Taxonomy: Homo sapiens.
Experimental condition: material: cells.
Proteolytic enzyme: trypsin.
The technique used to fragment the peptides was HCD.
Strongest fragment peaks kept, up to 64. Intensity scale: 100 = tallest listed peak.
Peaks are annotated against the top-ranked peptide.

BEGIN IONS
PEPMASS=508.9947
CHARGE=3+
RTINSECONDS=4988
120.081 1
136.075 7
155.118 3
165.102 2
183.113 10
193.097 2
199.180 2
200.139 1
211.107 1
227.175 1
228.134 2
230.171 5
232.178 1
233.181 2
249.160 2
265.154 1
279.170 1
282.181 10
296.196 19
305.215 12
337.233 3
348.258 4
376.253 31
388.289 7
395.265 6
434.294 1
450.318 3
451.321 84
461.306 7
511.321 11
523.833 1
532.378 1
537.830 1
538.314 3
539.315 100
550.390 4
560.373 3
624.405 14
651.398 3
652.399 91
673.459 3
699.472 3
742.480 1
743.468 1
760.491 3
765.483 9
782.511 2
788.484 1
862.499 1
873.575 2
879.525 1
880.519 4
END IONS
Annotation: Imm-Y = 136.08; internal LN(-nh3)-CO = 183.11; internal IL-CO = 199.18; internal LN(-nh3) = 211.11; internal IL = 227.18; whole tag = 305.22; a1 = 348.26; b1 = 376.25; y1-NH3 = 434.29; y1 = 451.32; a2 = 511.32; y2-H2O = 532.38; b2 = 539.32; y2 = 550.39; a3 = 624.41; b3 = 652.40; y4-H2O = 742.48; y4-NH3 = 743.47; y4 = 760.49; b4 = 765.48; b5 = 862.50; y5 = 873.58
Candidate peptides:
1. (tmtpro)-AYILN(-nh3)LVK(tmtpro) (70%)
Measured neutral mass: 1523.962 Da